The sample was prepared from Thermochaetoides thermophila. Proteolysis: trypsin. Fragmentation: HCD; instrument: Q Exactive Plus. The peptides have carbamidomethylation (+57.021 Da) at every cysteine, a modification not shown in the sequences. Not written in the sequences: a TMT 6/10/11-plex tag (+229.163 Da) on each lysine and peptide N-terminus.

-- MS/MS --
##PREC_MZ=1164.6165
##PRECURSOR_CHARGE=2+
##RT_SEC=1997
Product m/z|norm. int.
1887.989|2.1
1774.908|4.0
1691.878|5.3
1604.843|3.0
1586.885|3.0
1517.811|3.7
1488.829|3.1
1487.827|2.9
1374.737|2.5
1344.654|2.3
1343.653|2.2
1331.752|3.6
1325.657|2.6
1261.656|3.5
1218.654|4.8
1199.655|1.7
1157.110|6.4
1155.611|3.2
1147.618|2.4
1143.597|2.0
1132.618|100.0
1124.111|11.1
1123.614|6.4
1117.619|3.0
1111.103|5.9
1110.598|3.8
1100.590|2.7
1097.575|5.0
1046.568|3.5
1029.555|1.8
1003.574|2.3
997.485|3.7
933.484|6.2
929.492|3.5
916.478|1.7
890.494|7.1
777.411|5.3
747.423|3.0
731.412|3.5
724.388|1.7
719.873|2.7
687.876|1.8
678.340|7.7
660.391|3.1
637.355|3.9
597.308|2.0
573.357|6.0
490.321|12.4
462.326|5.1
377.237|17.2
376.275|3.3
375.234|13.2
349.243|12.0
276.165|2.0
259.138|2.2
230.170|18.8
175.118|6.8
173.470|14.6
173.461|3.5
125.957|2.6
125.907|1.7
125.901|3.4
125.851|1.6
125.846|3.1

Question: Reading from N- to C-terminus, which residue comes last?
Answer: R = arginine.

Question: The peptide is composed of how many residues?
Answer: The peptide is 19 residues long.

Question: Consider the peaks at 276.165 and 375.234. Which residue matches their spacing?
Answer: Spacing 99.069 -> valine (V), residue mass 99.068.

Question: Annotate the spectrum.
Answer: 175.118 is y(1)+, 276.165 is y(2)+, 375.234 is y(3)+, 678.340 is y(6)+, 777.411 is y(7)+, 890.494 is y(8)+, 1003.574 is y(9)+, 1117.619 is y(10)+, 1218.654 is y(11)+, 1331.752 is y(12)+, 1517.811 is y(14)+, 1604.843 is y(15)+, 1691.878 is y(16)+, 377.237 is b(1)+, 490.321 is b(2)+, 637.355 is b(3)+, 724.388 is b(4)+, 997.485 is b(7)+, 1325.657 is b(10)+, 259.138 is y(2)-NH3+, 1100.590 is y(10)-NH3+, 1774.908 is y(17)-CH4SO+, 1887.989 is y(18)-CH4SO+, 573.357 is b(3)-CH4SO+, 660.391 is b(4)-CH4SO+, 747.423 is b(5)-CH4SO+, 933.484 is b(7)-CH4SO+, 1046.568 is b(8)-CH4SO+, 1147.618 is b(9)-CH4SO+, 1261.656 is b(10)-CH4SO+, 1374.737 is b(11)-CH4SO+, 1487.827 is b(12)-CH4SO+, 1586.885 is b(13)-CH4SO+, 349.243 is a(1)+, 462.326 is a(2)+, 1132.618 is parent-CH4SO++, 1155.611 is parent-H2O++, 230.170 is whole tag, 1488.829 is b(12)-CH4SO+ 13C

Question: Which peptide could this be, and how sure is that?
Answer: FLM[+15.9949]SSGELTNILVSTDVTR
How sure: 99%